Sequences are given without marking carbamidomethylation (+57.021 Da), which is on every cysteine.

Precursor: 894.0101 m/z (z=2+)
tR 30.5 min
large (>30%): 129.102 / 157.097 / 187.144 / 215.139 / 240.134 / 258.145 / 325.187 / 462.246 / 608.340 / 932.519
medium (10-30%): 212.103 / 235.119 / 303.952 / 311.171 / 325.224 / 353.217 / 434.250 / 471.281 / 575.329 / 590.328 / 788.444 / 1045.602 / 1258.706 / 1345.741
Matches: {"GVTIASGGVLPNIHPELL": 0.90}
PTMs: none; Chemical formula: C81H135N21O24; Precursor error: +3.8 ppm; Cleavages seen: 8 of 17; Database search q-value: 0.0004; Protein match: Core histone macro-H2A.1 (MACROH2A1, O75367); Protein positions: 97-114; Measured neutral mass: 1786.006 Da; Termini: one end was not made by the enzyme
Annotation:
| m/z | ion |
|---|---|
| 129.102 | a2 |
| 157.097 | b2 |
| 187.144 | int(TI-CO) |
| 212.103 | int(PN) |
| 215.139 | int(TI) |
| 235.119 | int(HP) |
| 240.134 | b3-H2O |
| 258.145 | b3 |
| 325.187 | int(LPN) |
| 353.217 | b4-H2O |
| 462.246 | int(PNIH) |
| 471.281 | y4 |
| 590.328 | y5-H2O |
| 608.340 | y5 |
| 932.519 | y8 |
| 1045.602 | y9 |
| 1258.706 | y12 |
| 1345.741 | y13 |

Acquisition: The sample analysed here came from Homo sapiens. The protease used was trypsin. The measurements were made on Q Exactive.